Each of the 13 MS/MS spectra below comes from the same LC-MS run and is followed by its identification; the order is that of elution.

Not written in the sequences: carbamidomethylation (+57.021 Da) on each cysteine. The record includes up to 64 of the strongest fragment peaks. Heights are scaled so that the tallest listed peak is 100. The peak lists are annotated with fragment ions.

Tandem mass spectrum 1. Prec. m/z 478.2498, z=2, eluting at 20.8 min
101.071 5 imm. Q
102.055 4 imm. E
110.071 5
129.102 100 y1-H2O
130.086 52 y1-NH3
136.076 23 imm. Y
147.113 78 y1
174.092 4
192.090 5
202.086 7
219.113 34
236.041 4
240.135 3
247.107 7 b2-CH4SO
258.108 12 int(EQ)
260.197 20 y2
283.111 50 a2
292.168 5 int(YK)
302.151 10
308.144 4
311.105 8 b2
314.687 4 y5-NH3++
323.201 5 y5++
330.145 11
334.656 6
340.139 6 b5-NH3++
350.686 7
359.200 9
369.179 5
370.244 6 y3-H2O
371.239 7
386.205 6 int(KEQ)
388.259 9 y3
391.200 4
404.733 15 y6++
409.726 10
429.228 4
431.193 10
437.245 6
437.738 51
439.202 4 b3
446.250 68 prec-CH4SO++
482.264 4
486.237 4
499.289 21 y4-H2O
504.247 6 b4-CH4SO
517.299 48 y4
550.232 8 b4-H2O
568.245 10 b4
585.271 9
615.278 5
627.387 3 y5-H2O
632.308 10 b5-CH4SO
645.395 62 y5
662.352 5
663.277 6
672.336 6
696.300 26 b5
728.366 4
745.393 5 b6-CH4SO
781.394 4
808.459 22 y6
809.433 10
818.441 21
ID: M[Oxidation]YKEQIK
Confidence: 99%
Also possible: none close
PTMs: oxidation on M1

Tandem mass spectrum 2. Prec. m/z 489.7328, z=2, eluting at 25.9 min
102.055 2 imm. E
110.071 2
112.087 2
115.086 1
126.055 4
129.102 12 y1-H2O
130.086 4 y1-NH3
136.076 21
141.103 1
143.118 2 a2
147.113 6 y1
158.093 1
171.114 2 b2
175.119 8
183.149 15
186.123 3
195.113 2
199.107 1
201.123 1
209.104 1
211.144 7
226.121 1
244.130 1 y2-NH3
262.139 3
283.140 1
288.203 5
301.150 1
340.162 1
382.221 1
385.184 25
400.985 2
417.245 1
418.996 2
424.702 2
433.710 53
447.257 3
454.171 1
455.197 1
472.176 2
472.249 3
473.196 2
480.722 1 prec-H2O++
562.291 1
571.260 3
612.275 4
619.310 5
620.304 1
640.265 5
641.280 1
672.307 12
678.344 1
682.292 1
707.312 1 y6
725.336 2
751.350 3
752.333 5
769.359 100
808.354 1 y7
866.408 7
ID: VATEDAMNK
Confidence: 90%
Also possible: none close
PTMs: none
From protein: Diphthine--ammonia ligase (A0A8R2C6W3)
Organism: Bombyx mori

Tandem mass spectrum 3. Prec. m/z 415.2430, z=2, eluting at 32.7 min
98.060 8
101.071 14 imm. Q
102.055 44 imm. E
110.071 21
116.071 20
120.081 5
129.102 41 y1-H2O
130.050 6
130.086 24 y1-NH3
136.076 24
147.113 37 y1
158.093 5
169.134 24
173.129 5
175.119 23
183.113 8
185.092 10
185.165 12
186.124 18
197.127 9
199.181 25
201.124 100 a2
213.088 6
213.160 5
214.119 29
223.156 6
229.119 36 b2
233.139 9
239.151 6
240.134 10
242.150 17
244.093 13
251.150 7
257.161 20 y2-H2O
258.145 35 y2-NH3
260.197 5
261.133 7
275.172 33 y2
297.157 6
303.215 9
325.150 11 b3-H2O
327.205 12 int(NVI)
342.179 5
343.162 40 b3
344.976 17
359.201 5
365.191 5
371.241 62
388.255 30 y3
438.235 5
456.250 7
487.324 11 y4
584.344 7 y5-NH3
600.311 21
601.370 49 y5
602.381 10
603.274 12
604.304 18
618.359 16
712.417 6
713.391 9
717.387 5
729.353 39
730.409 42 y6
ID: VENVIQK
Confidence: 99%
Also possible: none close
PTMs: none
From protein: Phosphatidylinositol transfer protein N-terminal domain-containing protein (A0A8R1WIL8)
Organism: Bombyx mori

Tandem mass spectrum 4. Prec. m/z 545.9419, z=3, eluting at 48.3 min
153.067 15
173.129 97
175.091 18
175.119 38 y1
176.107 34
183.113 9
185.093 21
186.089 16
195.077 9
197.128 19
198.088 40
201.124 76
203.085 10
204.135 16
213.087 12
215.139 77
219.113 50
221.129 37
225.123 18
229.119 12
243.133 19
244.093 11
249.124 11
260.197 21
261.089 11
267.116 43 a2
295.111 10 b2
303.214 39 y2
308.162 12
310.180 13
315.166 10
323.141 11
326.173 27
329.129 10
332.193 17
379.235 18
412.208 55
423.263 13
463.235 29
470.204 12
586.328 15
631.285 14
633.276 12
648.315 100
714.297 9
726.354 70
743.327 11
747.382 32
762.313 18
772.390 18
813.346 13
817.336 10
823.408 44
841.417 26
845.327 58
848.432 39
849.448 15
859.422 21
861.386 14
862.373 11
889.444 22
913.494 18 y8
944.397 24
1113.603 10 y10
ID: YMEVTVSTHAVDKR
Confidence: 90%
Also possible: none close
PTMs: none
From protein: BOS complex subunit NCLN (A0A8R1WPS8)
Organism: Bombyx mori

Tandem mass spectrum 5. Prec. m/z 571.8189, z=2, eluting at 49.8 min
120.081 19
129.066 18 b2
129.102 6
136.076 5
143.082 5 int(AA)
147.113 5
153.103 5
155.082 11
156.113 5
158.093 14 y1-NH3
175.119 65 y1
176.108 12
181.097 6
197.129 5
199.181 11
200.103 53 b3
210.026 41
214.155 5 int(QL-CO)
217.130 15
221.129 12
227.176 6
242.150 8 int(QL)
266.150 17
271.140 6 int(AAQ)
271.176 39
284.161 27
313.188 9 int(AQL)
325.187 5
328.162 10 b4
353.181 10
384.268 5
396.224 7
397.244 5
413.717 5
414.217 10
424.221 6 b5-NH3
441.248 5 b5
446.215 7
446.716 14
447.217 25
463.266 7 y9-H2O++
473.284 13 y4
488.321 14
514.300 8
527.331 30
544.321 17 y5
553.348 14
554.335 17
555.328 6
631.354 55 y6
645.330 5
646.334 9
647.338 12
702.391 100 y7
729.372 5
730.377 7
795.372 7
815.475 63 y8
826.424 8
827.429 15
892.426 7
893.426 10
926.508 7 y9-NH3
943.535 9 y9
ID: GAAQLASAAQVR
Confidence: 99%
Also possible: none close
PTMs: none
From protein: Protein Spindly (101735996, A0A8R2AHJ3)
Organism: Bombyx mori

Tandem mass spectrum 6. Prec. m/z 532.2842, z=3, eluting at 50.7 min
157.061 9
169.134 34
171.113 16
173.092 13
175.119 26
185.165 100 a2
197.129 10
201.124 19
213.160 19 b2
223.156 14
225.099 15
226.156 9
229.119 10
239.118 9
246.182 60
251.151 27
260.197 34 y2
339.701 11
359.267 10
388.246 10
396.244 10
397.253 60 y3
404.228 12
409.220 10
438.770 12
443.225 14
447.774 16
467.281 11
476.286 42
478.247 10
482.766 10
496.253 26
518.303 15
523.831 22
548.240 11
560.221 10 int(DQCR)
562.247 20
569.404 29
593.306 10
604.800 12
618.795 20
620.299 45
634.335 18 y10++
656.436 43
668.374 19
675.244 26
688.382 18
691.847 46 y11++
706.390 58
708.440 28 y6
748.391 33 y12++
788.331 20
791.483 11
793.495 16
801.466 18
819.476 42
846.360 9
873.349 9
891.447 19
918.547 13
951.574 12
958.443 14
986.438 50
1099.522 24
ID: VLDQCRDPTLHLK
Confidence: 99%
Also possible: none close
PTMs: only the fixed ones
From protein: Nucleotide exchange factor Fes1 domain-containing protein (A0A8R1WLT9)
Organism: Bombyx mori
Further peaks fit a co-eluting peptide: IGTHSPLIVK, charge 2, m/z 532.83; its peaks: b2 = 171.113, y2 = 246.182, y3 = 359.267, b4 = 409.220, b5 = 496.253, y5 = 569.404, b6 = 593.306, y6 = 656.436, b7 = 706.390, y7 = 793.495, b8 = 819.476, b9 = 918.547

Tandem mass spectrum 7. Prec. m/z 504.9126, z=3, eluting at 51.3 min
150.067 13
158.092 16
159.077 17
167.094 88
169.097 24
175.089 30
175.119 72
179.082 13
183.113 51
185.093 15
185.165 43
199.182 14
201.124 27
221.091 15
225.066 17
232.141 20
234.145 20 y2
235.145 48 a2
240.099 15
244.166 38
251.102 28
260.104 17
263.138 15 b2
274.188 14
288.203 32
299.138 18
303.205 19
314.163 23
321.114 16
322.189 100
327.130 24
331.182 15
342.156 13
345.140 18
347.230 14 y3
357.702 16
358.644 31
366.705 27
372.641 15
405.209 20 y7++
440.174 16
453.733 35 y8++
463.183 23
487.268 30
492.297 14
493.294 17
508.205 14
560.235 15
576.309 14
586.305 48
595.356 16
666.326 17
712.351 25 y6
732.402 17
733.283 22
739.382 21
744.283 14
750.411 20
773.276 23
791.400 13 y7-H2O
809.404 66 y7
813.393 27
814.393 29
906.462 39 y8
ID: VYGASEPPSYDLSK
Confidence: 90%
Also possible: none close
PTMs: none
From protein: Egg-specific protein (693022, Q17219)
Organism: Bombyx mori

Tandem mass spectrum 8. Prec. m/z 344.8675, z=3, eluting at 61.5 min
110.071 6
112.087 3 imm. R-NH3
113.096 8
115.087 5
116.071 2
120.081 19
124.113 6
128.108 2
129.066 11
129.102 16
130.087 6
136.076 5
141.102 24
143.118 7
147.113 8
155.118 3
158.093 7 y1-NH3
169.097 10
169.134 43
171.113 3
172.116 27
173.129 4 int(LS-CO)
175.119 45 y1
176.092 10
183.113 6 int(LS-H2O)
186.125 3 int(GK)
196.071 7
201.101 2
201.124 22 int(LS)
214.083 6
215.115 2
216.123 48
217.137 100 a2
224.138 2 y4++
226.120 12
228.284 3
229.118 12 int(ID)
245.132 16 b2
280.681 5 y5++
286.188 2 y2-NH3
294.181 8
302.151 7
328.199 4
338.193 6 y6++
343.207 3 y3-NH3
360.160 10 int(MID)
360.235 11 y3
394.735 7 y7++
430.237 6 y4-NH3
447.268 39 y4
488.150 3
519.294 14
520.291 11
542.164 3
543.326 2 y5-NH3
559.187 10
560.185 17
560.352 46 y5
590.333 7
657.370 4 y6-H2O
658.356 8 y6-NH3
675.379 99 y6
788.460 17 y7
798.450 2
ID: IMIDLSGKR
Confidence: 99%
Also possible: none close
PTMs: none
From protein: Uncharacterized protein (101744109, A0A8R1WIC9)
Organism: Bombyx mori

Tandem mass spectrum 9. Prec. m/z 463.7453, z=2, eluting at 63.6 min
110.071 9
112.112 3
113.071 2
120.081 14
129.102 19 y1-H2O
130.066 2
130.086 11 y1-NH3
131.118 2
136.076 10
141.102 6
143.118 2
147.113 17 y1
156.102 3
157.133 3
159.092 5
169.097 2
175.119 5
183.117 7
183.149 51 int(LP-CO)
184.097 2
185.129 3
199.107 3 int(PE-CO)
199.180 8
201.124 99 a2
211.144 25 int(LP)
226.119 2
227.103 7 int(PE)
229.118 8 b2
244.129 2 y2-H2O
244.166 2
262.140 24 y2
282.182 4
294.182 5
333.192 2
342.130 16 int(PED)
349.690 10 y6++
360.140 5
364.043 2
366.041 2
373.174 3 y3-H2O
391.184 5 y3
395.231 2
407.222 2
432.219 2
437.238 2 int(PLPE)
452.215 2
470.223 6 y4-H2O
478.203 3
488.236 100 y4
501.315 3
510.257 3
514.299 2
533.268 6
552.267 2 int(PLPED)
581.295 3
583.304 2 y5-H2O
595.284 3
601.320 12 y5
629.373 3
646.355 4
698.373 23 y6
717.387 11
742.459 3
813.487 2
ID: DLPLPEDK
Confidence: 99%
Also possible: none close
PTMs: none

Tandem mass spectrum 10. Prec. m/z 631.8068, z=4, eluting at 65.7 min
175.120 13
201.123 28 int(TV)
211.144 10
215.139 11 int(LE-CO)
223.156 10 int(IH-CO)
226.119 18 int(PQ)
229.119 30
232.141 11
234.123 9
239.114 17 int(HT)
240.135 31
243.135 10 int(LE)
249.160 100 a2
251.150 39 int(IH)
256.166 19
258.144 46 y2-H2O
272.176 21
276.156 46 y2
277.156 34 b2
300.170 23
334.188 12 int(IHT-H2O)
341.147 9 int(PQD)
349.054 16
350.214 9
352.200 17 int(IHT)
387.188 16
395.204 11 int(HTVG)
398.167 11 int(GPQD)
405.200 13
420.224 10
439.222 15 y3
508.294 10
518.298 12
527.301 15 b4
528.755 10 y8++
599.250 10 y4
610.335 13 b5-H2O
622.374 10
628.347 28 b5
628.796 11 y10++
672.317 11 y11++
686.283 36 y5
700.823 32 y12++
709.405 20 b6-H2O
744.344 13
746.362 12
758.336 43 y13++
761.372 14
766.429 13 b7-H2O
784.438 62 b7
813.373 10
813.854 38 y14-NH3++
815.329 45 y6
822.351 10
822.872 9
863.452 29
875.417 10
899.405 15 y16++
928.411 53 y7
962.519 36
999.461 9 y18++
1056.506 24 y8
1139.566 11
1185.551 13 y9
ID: YIIHTVGPQDGSAEKLESCYEK
Confidence: 99%
Also possible: none close
PTMs: only the fixed ones
From protein: LRP16 protein (732954, Q1HPZ5)
Organism: Bombyx mori

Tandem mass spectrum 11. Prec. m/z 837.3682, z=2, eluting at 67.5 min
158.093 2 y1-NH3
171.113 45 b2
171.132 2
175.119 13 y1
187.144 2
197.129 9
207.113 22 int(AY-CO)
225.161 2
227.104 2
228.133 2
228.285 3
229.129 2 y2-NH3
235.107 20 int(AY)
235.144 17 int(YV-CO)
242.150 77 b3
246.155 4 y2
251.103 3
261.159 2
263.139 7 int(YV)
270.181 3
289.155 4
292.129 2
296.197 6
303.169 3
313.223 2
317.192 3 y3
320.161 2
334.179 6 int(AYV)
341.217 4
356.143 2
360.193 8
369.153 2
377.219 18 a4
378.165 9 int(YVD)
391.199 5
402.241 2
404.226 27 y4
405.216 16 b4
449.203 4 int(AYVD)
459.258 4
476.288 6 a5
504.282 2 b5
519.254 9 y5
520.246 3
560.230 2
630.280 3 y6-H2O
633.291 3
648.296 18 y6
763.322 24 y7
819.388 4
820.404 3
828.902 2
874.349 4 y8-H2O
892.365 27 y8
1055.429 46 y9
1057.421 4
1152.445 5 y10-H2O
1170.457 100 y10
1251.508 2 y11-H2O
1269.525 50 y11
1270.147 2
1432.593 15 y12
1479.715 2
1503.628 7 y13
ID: GLAYVDYEDEDSAAR
Confidence: 99%
Also possible: none close
PTMs: none
From protein: RRM domain-containing protein (A0A8R2ANX3)
Organism: Bombyx mori

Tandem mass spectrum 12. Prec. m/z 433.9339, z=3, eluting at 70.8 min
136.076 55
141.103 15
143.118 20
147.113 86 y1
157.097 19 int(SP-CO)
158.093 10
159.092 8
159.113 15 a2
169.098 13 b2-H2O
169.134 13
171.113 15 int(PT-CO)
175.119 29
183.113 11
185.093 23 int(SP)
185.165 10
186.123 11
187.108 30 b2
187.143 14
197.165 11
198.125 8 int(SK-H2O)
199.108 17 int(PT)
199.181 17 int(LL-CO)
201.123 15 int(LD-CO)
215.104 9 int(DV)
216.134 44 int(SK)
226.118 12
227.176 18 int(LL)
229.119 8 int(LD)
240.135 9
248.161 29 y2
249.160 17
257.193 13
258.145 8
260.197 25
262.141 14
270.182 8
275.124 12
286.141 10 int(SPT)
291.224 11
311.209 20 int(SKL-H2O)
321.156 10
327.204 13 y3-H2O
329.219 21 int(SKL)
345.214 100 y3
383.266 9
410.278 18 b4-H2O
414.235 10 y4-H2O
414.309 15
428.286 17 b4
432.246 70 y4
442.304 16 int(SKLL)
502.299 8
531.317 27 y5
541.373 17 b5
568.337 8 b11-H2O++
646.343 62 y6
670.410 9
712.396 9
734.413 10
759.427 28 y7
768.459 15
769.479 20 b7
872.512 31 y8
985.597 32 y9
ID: VSKLLLDVSPTK
Confidence: 99%
Also possible: none close
PTMs: none

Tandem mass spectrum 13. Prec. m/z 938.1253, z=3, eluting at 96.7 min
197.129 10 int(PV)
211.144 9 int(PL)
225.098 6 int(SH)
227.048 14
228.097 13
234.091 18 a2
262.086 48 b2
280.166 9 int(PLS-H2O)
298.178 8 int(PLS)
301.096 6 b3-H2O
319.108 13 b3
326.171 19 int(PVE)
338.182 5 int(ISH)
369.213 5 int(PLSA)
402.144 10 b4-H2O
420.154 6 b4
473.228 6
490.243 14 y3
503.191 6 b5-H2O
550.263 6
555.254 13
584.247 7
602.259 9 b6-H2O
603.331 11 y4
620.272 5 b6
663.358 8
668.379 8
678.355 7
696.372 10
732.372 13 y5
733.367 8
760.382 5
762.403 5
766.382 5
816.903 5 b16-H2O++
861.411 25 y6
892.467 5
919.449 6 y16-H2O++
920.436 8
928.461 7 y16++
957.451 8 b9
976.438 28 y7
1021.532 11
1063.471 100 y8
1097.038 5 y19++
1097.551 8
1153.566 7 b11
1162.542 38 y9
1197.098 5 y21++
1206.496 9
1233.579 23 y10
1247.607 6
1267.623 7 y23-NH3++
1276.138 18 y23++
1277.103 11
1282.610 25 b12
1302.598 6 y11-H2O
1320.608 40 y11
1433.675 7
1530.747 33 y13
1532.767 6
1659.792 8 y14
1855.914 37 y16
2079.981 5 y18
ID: TCGTTVISHPVEPLSAVSDEEIWER
Confidence: 99%
Also possible: none close
PTMs: only the fixed ones
From protein: Uncharacterized protein (A0A8R2LV52)
Organism: Bombyx mori

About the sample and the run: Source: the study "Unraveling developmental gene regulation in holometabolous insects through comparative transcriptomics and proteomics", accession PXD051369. Sample origin: Bombyx mori. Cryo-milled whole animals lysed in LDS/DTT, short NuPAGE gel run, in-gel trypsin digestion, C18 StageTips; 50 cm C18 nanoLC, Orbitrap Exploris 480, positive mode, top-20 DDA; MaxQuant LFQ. The sample: material: whole animal; time: egg, freshly laid (white); stage: egg. Digestion protease: trypsin. Recorded with HCD fragmentation (instrument: Orbitrap Exploris 480).